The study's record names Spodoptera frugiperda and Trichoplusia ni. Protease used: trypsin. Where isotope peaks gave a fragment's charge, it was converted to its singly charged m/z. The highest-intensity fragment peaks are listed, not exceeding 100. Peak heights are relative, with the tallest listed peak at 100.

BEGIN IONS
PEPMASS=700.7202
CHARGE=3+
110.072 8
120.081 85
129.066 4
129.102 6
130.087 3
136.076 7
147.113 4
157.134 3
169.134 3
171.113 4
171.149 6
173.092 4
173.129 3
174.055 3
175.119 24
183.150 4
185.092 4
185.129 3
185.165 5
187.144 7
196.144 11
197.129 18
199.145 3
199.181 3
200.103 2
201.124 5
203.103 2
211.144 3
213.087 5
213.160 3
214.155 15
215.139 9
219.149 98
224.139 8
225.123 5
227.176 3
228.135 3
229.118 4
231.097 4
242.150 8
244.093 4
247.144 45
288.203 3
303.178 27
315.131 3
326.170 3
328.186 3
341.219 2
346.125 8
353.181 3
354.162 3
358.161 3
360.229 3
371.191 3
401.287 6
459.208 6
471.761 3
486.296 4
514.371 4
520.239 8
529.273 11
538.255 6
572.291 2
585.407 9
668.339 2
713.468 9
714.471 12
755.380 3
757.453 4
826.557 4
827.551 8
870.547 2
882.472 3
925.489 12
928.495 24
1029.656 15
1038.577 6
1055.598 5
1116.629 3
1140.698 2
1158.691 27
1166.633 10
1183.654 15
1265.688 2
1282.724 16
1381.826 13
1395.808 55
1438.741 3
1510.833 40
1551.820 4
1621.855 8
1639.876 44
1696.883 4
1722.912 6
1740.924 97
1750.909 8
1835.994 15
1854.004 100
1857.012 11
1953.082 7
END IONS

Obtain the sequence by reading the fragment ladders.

The precursor's neutral mass is 2099.139 Da, given m/z 700.7202 and charge 3+.

From a start of water plus a proton (19.018), the y ions read from the C-terminal end:
y1 175.119: +156.101 = R
y2 303.178: +128.059 = Q
y4 529.273: +226.095 = possibly E + P
y 1055.598: +526.325 = an unassigned stretch
y 1183.654: +128.056 = Q
y 1282.724: +99.070 = V
y 1395.808: +113.084 = L/I
y 1510.833: +115.025 = D
y 1639.876: +129.043 = E
y 1740.924: +101.048 = T
y 1854.004: +113.080 = L/I
y 1953.082: +99.078 = V
Last y ion to MH+: 147.06 = F

b series, read from the N-terminus, starting from a proton (1.007):
b2 247.144: +246.137 = possibly F + V
b3 360.229: +113.085 = L/I

These steps get as far as FVLTEDLVQ(526.325 Da)(226.095 Da)QR, leaving the gaps open. Leu and Ile weigh the same, so both are written L.

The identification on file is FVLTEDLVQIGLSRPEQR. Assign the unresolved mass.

526.325: IGLSR, 526.323 by calculation
226.095: PE, 226.095 by calculation
Its calculated mass is 2099.138 Da, and the precursor gives 2099.139.

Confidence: 99%
Fragment ions: {"175.119": "y1", "303.178": "y2", "529.273": "y4", "471.761": "y8++", "1055.598": "y9", "1183.654": "y10", "1282.724": "y11", "1395.808": "y12", "1510.833": "y13", "1639.876": "y14", "1740.924": "y15", "1854.004": "y16", "1953.082": "y17", "247.144": "b2", "360.229": "b3", "755.380": "y6-NH3", "925.489": "y8-NH3", "1038.577": "y9-NH3", "1166.633": "y10-NH3", "1265.688": "y11-NH3", "1621.855": "y14-H2O", "1722.912": "y15-H2O", "1835.994": "y16-H2O", "219.149": "a2", "171.113": "IG internal", "173.129": "LS-CO internal", "185.165": "VL-CO internal", "187.144": "LT-CO internal", "197.129": "LT-H2O internal", "201.124": "LS internal", "203.103": "TE-CO internal", "213.087": "TE-H2O internal", "213.160": "VL internal", "214.155": "QI-CO internal", "215.139": "LT internal", "228.135": "VQ internal", "229.118": "DL internal", "231.097": "TE internal", "242.150": "QI internal", "328.186": "DLV internal", "341.219": "LVQ internal", "346.125": "TED internal", "358.161": "EDL internal", "459.208": "LTED internal", "120.081": "immonium F"}